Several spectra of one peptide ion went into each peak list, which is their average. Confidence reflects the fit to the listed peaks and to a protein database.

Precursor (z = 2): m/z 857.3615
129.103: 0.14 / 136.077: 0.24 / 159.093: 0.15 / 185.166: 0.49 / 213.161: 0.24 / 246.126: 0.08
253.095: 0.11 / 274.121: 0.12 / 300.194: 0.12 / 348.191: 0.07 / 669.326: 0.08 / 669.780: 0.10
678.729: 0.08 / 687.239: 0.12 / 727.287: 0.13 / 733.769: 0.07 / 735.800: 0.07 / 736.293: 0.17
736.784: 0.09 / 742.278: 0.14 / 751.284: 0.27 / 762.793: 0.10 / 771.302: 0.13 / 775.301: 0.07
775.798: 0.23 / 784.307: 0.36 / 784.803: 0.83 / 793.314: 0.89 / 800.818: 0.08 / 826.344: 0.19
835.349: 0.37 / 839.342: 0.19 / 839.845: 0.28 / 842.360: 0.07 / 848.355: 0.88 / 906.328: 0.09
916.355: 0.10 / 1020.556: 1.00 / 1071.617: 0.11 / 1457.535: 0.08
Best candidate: LVSWYDNETGYSNK plus a potassium ion in place of a proton (+37.956 Da), site not determined
Probability correct: 90%
Protein: Glyceraldehyde-3-phosphate dehydrogenase A (gapA, P0A9B2)
Residues: 308-321
Matched peaks:
129.103: y1-H2O
136.077: immonium Y
159.093: immonium W
185.166: a2
213.161: b2
300.194: b3
348.191: y3
669.326: y6
742.278: y12-H2O++
751.284: y12++
784.307: b6-H2O
800.818: y13++
848.355: precursor-H2O++

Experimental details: Material from Escherichia coli was analysed. Fragmentation used: HCD.